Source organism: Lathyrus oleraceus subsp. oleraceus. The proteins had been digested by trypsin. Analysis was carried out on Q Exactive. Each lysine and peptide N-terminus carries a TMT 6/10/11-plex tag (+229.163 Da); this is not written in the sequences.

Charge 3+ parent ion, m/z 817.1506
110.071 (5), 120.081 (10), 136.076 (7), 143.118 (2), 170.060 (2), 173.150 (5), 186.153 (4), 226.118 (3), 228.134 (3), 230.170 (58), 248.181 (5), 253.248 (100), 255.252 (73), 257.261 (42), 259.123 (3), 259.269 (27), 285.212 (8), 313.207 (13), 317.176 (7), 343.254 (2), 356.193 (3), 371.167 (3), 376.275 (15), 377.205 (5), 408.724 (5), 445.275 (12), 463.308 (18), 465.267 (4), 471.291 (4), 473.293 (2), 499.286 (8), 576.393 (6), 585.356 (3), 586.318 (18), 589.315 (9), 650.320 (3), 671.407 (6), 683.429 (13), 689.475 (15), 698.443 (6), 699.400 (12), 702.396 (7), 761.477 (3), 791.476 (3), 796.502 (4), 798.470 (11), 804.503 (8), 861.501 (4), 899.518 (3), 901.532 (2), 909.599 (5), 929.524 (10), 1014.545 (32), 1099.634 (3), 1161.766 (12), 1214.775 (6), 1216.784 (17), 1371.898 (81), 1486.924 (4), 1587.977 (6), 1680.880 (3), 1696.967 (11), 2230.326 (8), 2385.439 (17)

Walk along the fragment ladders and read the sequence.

The precursor is at m/z 817.1506, its charge is 3+, and its neutral mass is 2448.430 Da.

The y-ion series, read from the C-terminus, with a start of 19.018 (water plus a proton):
y1 376.275: +357.257 = K(+229.16)
y2 463.308: +87.033 = S
y3 576.393: +113.085 = L/I
y4 689.475: +113.082 = L/I
y5 804.503: +115.028 = D
y6 1161.766: +357.263 = K(+229.16)
y8 1371.898: +210.132 = a gap consistent with L/I + P
y9 1486.924: +115.026 = D
y10 1587.977: +101.053 = T
Gap from the last y ion to MH+: 861.46 = a stretch that the mass alone does not identify

Stepping through the b ions from the N-terminus, beginning from a proton (1.007):
b1 377.205: +376.198 = M(+15.99) with the terminal +229.16
b3 650.320: +273.115 = a gap consistent with S + W

b 650.320 plus y 1587.977 differs from the neutral mass plus two protons by 212.15 = a gap consistent with L/I + V

From these steps alone: M(+15.99)[273.115][212.15]TD[210.132]KDLLSK. L stands for leucine or isoleucine, which have the same mass.

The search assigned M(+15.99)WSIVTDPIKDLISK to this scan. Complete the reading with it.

- WS: calculated 273.111, observed 273.115
- IV: calculated 212.152, observed 212.15
- PI: calculated 210.137, observed 210.132
The peptide's calculated mass is 2448.427 Da.

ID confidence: 99%
Matched peaks: 1371.898 [y8] | 230.170 [whole tag] | 1014.545 [b7-64] | 463.308 [y2] | 586.318 [b3-64] | 376.275 [y1] | 689.475 [y4] | 683.429 [int DPIK] | 699.400 [b4-64] | 1161.766 [y6] | 798.470 [b5-64] | 1696.967 [b11-64] | 804.503 [y5] | 499.286 [b2-64] | 576.393 [y3] | 1587.977 [y10] | 377.205 [b1] | 909.599 [int PIKDLI] | 1486.924 [y9] | 899.518 [b6-64] | 650.320 [b3]